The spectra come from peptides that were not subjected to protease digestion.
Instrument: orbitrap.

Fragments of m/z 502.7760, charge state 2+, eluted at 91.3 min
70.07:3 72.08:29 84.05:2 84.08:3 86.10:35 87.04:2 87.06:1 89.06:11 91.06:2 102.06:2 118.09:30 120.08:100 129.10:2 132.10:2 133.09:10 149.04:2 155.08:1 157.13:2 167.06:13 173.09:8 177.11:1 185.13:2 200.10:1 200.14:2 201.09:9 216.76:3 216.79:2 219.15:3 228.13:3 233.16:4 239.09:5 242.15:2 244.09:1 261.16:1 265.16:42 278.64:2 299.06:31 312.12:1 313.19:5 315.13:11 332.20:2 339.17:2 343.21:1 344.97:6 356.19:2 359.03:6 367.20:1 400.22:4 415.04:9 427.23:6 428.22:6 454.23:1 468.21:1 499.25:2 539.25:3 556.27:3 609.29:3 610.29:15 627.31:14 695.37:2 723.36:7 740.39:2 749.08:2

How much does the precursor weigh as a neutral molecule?
1003.537 Da, where the mass equals 2 times (m/z − 1.00728).

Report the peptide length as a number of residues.
Residues: 9.

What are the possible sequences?
AENLQALFV
Certainty: firm, 99%
Other candidates: none close

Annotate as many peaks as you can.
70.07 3 ?
72.08 29 imm. V
84.05 2 imm. E-H2O
84.08 3 ?
86.10 35 imm. L/I
87.04 2 ?
87.06 1 imm. N
89.06 11 ?
91.06 2 ?
102.06 2 imm. E
118.09 30 y1
120.08 100 imm. F
129.10 2 ?
132.10 2 ?
133.09 10 ?
149.04 2 ?
155.08 1 ?
157.13 2 AL-CO internal
167.06 13 ?
173.09 8 a2
177.11 1 ?
185.13 2 AL internal
200.10 1 QA internal
200.14 2 NL-CO internal
201.09 9 b2
216.76 3 ?
216.79 2 ?
219.15 3 ?
228.13 3 NL internal
233.16 4 LF-CO internal
239.09 5 ?
242.15 2 LQ internal
244.09 1 EN internal
261.16 1 LF internal
265.16 42 y2
278.64 2 ?
299.06 31 ?
312.12 1 ?
313.19 5 LQA internal
315.13 11 b3
332.20 2 ALF internal
339.17 2 ?
343.21 1 ?
344.97 6 ?
356.19 2 NLQ internal
359.03 6 ?
367.20 1 ?
400.22 4 a4
415.04 9 ?
427.23 6 NLQA internal
428.22 6 b4
454.23 1 ?
468.21 1 ?
499.25 2 ?
539.25 3 b5-NH3
556.27 3 b5
609.29 3 ?
610.29 15 b6-NH3
627.31 14 b6
695.37 2 ?
723.36 7 b7-NH3
740.39 2 ?
749.08 2 ?

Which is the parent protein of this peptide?
Serine/threonine-protein kinase mTOR (MTOR, P42345), residues 690 to 698.

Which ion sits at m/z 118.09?
Assignment for m/z 118.09: y1, i.e. the last residue (V), charge 1+.